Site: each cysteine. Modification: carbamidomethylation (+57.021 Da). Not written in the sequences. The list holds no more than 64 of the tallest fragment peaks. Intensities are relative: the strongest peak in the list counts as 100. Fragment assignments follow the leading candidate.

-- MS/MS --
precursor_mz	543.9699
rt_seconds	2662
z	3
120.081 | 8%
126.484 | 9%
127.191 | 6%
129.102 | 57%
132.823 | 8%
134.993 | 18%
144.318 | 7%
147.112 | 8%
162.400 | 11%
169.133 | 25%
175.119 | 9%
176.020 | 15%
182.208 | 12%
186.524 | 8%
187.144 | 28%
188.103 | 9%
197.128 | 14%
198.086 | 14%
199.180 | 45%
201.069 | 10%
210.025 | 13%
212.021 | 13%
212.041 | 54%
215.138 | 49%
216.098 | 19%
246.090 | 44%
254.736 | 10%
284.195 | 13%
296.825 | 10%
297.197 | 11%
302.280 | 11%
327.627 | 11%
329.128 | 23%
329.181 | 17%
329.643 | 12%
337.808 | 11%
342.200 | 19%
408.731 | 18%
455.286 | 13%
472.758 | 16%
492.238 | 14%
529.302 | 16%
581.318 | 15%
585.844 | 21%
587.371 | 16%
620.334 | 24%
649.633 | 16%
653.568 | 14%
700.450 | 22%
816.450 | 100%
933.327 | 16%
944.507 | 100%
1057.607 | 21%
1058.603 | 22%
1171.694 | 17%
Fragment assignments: 175.119: y(1) +R | 492.238: y(3) +MW | 620.334: y(4) +K | 816.450: y(6) +PV | 408.731: y(6)(2+) | 944.507: y(8) +GA | 472.758: y(8)(2+) | 529.302: y(9)(2+) +L | 585.844: y(10)(2+) +L | 246.090: b(2) +MN | 329.128: b(3)-H2O | 284.195: int LLG | 329.181: int NTI
ID: MNTILLGAPVKMWR [99%]
Elemental formula: C74H124N20O17S2
Theoretical neutral mass: 1628.8895 Da
Error: -1.0 ppm
Share of listed intensity explained: 36%
Stretches of unproven order: M1-N2, T3-I4, G7-A8, P9-V10, M12-W13

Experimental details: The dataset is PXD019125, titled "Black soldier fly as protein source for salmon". The analysed material came from Salmo salar. Sample details: material: skin mucus; time: 7 weeks of feeding. Proteins were subjected to digestion with trypsin. The fragmentation method was HCD, and the measurements were made on Q Exactive.